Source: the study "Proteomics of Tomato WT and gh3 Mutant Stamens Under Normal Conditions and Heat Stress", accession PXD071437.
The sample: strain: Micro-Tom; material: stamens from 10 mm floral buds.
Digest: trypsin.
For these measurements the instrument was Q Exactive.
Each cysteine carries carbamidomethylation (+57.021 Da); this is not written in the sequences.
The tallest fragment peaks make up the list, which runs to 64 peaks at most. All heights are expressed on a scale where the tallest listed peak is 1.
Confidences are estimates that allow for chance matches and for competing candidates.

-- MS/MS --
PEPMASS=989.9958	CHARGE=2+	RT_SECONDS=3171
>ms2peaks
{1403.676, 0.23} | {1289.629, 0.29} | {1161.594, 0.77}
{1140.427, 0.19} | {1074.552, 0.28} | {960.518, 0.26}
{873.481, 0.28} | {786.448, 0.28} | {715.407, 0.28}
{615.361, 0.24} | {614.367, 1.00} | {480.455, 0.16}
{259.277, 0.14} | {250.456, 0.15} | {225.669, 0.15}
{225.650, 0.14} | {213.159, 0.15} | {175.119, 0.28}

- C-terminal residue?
  Arginine [R].

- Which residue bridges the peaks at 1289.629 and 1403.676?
  The residue matching the gap of 114.047 is asparagine (N), residue mass 114.043.

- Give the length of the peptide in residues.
  18 residues long.

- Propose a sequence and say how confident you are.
  LVSEFNQSNSSATPTQLR
How sure: secure, 99%

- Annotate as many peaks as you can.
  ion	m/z
y1	175.119
y5	614.367
y6	715.407
y7	786.448
y8	873.481
y9	960.518
y10	1074.552
y11	1161.594
y12	1289.629
y13	1403.676
b2	213.159

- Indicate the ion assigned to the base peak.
  Ion y5 is the peak at m/z 614.367: the last 5 residues (PTQLR), charge 1+.

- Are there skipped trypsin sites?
  Missed sites: 0.

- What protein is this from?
  Homogentisate 1,2-dioxygenase (HGO, Q9M6U1), residues 88 to 105 (other genes whose proteins hold it: 1).